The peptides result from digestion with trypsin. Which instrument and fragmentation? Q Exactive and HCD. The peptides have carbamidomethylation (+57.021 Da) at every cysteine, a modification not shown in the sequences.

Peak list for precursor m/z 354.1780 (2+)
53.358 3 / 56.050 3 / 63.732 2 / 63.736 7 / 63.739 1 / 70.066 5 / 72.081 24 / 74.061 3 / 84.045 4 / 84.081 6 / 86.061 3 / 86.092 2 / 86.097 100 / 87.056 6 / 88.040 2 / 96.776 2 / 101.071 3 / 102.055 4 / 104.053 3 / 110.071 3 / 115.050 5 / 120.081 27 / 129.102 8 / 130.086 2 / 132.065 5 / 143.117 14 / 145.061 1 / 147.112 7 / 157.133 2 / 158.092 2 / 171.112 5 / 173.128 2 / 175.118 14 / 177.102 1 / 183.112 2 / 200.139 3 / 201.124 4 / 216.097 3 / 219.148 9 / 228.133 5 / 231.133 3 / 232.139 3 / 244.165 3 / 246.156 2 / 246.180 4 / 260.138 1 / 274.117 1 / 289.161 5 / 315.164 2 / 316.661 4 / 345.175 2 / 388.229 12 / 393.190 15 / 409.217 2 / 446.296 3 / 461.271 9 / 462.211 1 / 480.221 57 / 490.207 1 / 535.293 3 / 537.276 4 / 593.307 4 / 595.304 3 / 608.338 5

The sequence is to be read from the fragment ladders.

Precursor (2+) at m/z 354.1780: neutral mass 706.341 Da.

y ladder, starting at 19.018 for water plus a proton, read from the C-terminus:
y1 175.118: +156.100 = R
y3 393.190: +218.072 = maybe A + M(+15.99), or M + S; order not shown
y4 480.221: +87.031 = S
y5 593.307: +113.086 = L/I
What remains between the final y ion and the whole peptide (MH+)? 114.04 = perhaps N, or G + G

Starting from a proton (1.007), the b series reads from the N-terminus:
b(n) 115.050: +114.043 = perhaps N, or G + G
b(n) 228.133: +113.083 = L/I
b(n) 315.164: +87.031 = S
Final b -> MH+ less water: 374.17 = a gap that this step does not resolve

Result: (114.043 Da)LS(218.072 Da)R, incomplete where a mass is shown. Mass does not tell L from I, so L stands for either.

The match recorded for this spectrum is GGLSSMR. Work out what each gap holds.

114.043 = GG (calculated 114.043)
218.072 = SM (calculated 218.073)
Peptide mass: 706.343 Da (calculated).

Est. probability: 90%
Fragment matches:
L/I immonium	86.097
a2	87.056
M immonium	104.053
b2	115.050
GL-CO internal	143.117
y1-NH3	158.092
GL internal	171.112
LS-CO internal	173.128
y1	175.118
LS-H2O internal	183.112
a3	200.139
LS internal	201.124
b3	228.133
b4	315.164
y6-H2O++	316.661
precursor-H2O++	345.175
y3	393.190
y4-H2O	462.211
y4	480.221
y5	593.307